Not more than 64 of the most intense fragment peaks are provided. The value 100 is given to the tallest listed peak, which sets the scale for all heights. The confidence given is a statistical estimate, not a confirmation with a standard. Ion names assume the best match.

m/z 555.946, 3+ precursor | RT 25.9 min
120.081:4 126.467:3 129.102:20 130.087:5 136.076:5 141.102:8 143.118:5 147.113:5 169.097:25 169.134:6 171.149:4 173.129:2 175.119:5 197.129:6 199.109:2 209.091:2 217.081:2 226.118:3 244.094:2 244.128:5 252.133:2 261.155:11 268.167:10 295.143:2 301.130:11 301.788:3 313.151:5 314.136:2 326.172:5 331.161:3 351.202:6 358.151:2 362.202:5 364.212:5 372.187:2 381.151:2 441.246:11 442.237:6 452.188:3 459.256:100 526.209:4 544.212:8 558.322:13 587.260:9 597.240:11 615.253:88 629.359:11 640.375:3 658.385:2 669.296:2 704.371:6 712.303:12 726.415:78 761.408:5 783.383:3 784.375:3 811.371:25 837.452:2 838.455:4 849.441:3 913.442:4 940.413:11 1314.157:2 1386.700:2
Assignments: 147.11 [y1] | 261.16 [y2] | 362.20 [y3] | 459.26 [y4] | 558.32 [y5] | 629.36 [y6] | 726.42 [y7] | 301.13 [b2] | 358.15 [b3] | 544.21 [b5] | 615.25 [b6] | 712.30 [b7] | 811.37 [b8] | 940.41 [b9] | 129.10 [y1-H2O] | 130.09 [y1-NH3] | 244.13 [y2-NH3] | 441.25 [y4-H2O] | 837.45 [y8-H2O] | 526.21 [b5-H2O] | 597.24 [b6-H2O] | 587.26 [a6] | 141.10 [int AP-CO] | 169.10 [int AP] | 169.13 [int PV-CO] | 197.13 [int PV] | 199.11 [int PT] | 244.09 [int GAD] | 268.17 [int APV] | 313.15 [int PTN] | 326.17 [int PVE] | 381.15 [int HGAD] | 136.08 [imm Y]
Interpretation: YHGADAPVEPAVPTNK
Reliability: confident, 99%
Calculated monoisotopic mass: 1664.8158 Da | Cleavages seen: 13 of 15 | Source protein: DUF676 domain-containing protein (SMACR_00861, A0A8S9A569) | Taxon: Sordaria macrospora | Observed mass: 1664.816 Da | Order not shown by the fragments: Y1-H2, A4-D5

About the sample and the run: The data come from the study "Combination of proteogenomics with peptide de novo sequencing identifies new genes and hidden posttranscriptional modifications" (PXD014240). The sample comes from Sordaria macrospora. Experimental condition: strain: R19027 (wild type); genotype: wild type; genome: PRJNA391581; material: mycelium; time: 7 days; medium: BMM liquid medium; method: trypsin digestion, pH 8. The proteins had been digested by trypsin.